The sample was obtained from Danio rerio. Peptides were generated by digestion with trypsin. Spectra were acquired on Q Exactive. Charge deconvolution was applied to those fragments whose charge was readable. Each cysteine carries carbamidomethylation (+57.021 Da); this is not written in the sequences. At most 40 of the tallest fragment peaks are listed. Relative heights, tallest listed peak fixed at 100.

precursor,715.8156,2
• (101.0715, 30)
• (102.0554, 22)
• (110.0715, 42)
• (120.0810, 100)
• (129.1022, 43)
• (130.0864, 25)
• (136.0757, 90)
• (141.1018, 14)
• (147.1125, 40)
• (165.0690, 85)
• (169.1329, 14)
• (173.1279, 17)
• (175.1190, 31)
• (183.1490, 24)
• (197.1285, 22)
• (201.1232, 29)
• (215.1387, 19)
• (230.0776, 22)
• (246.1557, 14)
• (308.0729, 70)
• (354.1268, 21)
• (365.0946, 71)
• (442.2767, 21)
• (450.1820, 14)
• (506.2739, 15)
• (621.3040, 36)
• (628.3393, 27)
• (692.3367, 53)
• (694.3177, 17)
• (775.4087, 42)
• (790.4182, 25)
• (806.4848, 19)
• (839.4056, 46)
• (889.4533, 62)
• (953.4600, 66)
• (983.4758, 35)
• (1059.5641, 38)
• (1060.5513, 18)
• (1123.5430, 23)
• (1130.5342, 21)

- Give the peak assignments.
  175.1190 [y1], 246.1557 [y2], 506.2739 [y4], 621.3040 [y5], 692.3367 [y6], 839.4056 [y7], 953.4600 [y8], 1123.5430 [y10], 308.0729 [b2], 365.0946 [b3], 442.2767 [y4-CH4SO], 628.3393 [y6-CH4SO], 775.4087 [y7-CH4SO], 889.4533 [y8-CH4SO], 120.0810 [Imm-F]

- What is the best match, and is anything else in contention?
  M[Oxidation]CGLNFADLM[Oxidation]AR 99%